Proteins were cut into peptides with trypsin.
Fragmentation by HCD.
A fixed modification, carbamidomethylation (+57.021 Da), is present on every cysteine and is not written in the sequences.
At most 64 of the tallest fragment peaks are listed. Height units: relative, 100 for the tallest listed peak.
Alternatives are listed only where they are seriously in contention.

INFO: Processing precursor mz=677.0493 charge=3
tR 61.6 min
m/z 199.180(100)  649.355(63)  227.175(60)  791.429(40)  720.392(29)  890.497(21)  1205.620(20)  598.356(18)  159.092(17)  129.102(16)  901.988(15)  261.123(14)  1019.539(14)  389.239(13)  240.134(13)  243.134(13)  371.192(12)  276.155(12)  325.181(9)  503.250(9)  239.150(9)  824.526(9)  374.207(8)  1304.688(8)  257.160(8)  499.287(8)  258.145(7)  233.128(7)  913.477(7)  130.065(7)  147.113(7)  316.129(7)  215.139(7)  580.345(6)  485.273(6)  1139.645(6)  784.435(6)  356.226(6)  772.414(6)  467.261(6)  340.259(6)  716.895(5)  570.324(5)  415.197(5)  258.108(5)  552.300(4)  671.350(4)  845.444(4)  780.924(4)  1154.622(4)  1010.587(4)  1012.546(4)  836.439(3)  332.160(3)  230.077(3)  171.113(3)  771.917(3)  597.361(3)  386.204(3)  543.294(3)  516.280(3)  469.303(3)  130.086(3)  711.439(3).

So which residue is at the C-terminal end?
Lysine, symbol K.

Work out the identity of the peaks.
y1-H2O 129.102; y1-NH3 130.086; y1 147.113; immonium W 159.092; internal-VA 171.113; a2 199.180; internal-LE-CO 215.139; b2 227.175; internal-PY-CO 233.128; internal-AAP 240.134; internal-LE 243.134; internal-QK 257.160; internal-EQ 258.108; y2-H2O 258.145; internal-PY 261.123; y2 276.155; internal-WE 316.129; y5++ 325.181; internal-APY 332.160; b3 340.259; internal-QKV 356.226; internal-LEQ 371.192; internal-PYI 374.207; internal-EQK 386.204; y3 389.239; internal-VWE 415.197; b4 469.303; internal-EQKV 485.273; internal-LEQK 499.287; internal-PYIE 503.250; internal-KVWE 543.294; y4 552.300; b9++ 570.324; b5 597.361; y5 649.355; y12++ 716.895; y6 720.392; y13-H2O++ 771.917; y13-NH3++ 772.414; y13++ 780.924; y7 791.429; b7 824.526; y14-H2O++ 836.439; y14++ 845.444; y8 890.497; y15++ 901.988; y9 1019.539; b9 1139.645; y10 1205.620; y11 1304.688

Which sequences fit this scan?
LLLEQKVWEVAAPYIEK (0.99)

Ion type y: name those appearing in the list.
y1, y2, y3, y4, y5, y6, y7, y8, y9, y10, y11, y12, y13, y14 and y15.

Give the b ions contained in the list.
b2, b3, b4, b5, b7 and b9.